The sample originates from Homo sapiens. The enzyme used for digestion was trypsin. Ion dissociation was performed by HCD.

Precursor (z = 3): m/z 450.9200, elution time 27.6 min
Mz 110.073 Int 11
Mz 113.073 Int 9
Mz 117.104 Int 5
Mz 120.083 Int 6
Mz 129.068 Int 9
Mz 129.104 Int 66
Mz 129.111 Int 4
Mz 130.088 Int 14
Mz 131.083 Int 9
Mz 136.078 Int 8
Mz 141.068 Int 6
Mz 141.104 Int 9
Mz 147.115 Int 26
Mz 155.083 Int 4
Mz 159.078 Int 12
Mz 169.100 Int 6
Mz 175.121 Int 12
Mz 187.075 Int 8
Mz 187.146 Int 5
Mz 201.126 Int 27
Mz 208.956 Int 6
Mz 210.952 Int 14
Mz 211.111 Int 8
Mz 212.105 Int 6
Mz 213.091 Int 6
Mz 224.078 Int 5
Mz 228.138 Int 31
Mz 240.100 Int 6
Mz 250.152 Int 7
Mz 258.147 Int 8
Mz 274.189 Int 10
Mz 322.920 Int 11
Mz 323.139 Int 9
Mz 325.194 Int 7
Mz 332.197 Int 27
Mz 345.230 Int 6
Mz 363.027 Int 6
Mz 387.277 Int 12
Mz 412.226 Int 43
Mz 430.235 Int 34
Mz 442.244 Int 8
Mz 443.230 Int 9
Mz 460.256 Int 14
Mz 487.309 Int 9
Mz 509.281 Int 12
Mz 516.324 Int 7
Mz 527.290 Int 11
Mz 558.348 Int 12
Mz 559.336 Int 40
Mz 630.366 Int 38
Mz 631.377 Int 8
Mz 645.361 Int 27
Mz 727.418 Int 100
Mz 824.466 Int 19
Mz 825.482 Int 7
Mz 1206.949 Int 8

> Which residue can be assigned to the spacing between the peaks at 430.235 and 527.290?
The residue matching the gap of 97.055 is proline (P), residue mass 97.053.

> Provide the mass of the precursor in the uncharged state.
The m/z less the proton mass (1.00728), all multiplied by 3, is 1349.738 Da.

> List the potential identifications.
VQTTPPPAVQGQK (firm, 99%)

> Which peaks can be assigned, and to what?
y1-H2O at 129.104; y1-NH3 at 130.088; internal-PA-CO at 141.104; y1 at 147.115; internal-PA at 169.100; b2-NH3 at 211.111; b2 at 228.138; y2-NH3 at 258.147; y3 at 332.197; b4-H2O at 412.226; b4 at 430.235; y4-H2O at 442.244; y4-NH3 at 443.230; y4 at 460.256; b5-H2O at 509.281; b5 at 527.290; y6 at 630.366; y7 at 727.418; y8 at 824.466

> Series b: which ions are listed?
b2, b4 and b5.

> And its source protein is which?
AP2-associated protein kinase 1 (AAK1, Q2M2I8), residues 603 to 615.

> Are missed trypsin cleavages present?
Missed cleavages: none.

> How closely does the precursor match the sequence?
We calculate m/z 450.9174, so the error is +5.8 ppm.